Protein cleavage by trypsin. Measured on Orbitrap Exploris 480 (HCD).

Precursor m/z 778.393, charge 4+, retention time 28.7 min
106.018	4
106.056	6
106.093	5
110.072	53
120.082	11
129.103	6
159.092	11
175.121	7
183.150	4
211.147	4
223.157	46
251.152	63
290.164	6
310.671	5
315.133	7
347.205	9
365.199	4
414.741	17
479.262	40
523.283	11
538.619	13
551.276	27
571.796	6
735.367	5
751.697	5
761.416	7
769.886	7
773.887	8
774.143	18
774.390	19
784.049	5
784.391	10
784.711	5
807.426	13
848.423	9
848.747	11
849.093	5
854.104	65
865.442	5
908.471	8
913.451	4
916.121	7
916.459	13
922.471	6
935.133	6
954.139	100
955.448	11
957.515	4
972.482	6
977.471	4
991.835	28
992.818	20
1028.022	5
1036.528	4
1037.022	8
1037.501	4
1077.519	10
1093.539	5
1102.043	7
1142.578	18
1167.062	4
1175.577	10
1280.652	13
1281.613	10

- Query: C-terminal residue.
  R, that is, arginine.

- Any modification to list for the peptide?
  None to report.

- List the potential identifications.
  HLGGWPIFMTQNDSQLGRDEPIRDTAR
Certainty: near certain

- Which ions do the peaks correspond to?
  y25^3 (954.139), y22^3 (854.104), b2 (251.152), imm H (110.072), a2 (223.157), y8^2 (479.262), y26^3 (991.835), b5 (551.276), precursor-NH3^4 13C (774.390), precursor-NH3^4 (774.143), y7^2 (414.741), y23^3 13C (916.459), y14^3 (538.619), y14^2 (807.426), y22^2 (1280.652), a5 (523.283), imm F (120.082), imm W (159.092), y20^3 13C (784.391), y20^2 (1175.577), b19^2 (1077.519), y3 (347.205), precursor-H2O^4 (773.887), y18^2 13C (1037.022), b8 (908.471), y19^2 (1102.043), y23^3 (916.121), y1 (175.121), b7 (761.416), b3-H2O (290.164), y24^3 (935.133), y19-NH3^2 (1093.539), y20^3 (784.049), y18-NH3^2 (1028.022), y8 (957.515), b16^2 (913.451), int PI (211.147), y20-NH3^2 (1167.062), int PI-CO (183.150), b4 (365.199), y18^2 (1036.528), y17-NH3^2 (977.471)

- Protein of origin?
  Ornithine carbamoyltransferase (argF, A0A4P6HMU3, Solidesulfovibrio carbinolicus), residues 62 to 88.

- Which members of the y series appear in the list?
  y1, y3, y7, y8, y14, y18, y19, y20, y22, y23, y24, y25 and y26.